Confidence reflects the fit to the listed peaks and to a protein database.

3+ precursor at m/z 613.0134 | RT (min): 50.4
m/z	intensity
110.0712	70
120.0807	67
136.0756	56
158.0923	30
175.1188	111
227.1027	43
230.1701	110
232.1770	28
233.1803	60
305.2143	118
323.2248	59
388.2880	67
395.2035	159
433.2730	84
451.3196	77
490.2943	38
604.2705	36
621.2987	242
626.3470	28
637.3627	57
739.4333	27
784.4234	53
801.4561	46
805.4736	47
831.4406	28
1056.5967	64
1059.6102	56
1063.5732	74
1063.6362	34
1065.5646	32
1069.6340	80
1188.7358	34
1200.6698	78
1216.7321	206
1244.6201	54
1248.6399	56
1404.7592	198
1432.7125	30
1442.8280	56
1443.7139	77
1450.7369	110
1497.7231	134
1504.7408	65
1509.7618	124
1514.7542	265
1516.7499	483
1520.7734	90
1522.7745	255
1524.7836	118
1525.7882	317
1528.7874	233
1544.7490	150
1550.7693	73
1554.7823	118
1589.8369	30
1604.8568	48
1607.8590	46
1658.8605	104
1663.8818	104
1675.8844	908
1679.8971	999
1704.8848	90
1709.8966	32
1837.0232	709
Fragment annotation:
175.1188: y1
395.2035: y3
621.2987: y5
1200.6698: y7
1404.7592: y9
433.2730: b1
490.2943: b2
637.3627: b3
784.4234: b4
1216.7321: b5
1442.8280: b7
158.0923: y1-NH3
604.2705: y5-NH3
1188.7358: a5
1837.0232: precursor
120.0807: immonium F
136.0756: immonium Y
305.2143: intact tag
Candidate: [TMTpro]-QGFFK[TMTpro]PEYGR - 99%
Modifications: a TMTpro tag on the N-terminus and a TMTpro tag on K5
Molecular formula: C74[13C]14H131N17[15N]4O21
Explained intensity: 28%
Backbone bonds with an ion: 7 of 9
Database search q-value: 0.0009
Order taken from the database: P6-E7, Y8-G9

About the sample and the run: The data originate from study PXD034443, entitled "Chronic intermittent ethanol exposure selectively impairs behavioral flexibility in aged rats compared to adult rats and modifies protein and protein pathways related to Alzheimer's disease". The sample under study is from Rattus norvegicus. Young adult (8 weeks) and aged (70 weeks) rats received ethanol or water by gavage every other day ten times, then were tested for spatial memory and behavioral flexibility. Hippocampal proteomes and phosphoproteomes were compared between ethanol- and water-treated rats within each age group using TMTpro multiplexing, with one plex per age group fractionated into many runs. Conditions of this sample: material: hippocampus; time: young adult (8 weeks old at start); tmt mix: ethanol gavage and water gavage rats; fraction: 16. Protein cleavage by trypsin. Which instrument? Q Exactive HF.